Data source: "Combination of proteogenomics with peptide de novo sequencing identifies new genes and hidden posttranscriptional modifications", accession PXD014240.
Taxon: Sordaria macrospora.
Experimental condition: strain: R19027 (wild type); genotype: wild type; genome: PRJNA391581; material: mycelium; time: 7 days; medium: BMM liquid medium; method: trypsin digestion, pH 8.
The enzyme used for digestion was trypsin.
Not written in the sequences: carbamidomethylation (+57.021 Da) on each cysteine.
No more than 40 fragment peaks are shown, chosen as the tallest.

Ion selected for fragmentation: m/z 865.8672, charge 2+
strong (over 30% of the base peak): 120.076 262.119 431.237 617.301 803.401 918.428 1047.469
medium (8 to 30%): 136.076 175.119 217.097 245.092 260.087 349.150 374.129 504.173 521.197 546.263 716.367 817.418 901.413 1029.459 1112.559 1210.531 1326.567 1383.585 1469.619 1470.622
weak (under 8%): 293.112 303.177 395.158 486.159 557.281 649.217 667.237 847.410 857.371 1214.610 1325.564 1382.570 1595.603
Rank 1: FNSGDYEN(deam)SVADQQR, confident
Modifications: deamidation on N8; Molecular formula: C71H103N21O30; Theoretical neutral mass: 1729.7180 Da; Error: +1.1 ppm; Explained intensity: 75%; Cleavages seen: 13 of 14; Protein: Alpha-1,4 glucan phosphorylase (SMACR_09126, A0A8S8ZGG3); Protein positions: 315-329; Organism: Sordaria macrospora; Order not fixed by the main ion series: F1-N2
Fragment assignments: 175.119 [y1 +R]; 303.177 [y2 +Q]; 431.237 [y3 +Q]; 546.263 [y4 +D]; 617.301 [y5 +A]; 716.367 [y6 +V]; 803.401 [y7 +S]; 918.428 [y8 +N(deam)]; 1047.469 [y9 +E]; 1210.531 [y10 +Y]; 1325.564 [y11 +D]; 1382.570 [y12 +G]; 1469.619 [y13 +S]; 262.119 [b2 +FN]; 349.150 [b3 +S]; 521.197 [b5 +GD]; 1029.459 [y9-H2O]; 245.092 [b2-NH3]; 504.173 [b5-NH3]; 667.237 [b6-NH3]; 260.087 [internal SGD]; 293.112 [internal YE]; 374.129 [internal NSGD]; 136.076 [Imm-Y]; 1470.622 [y13 M+1]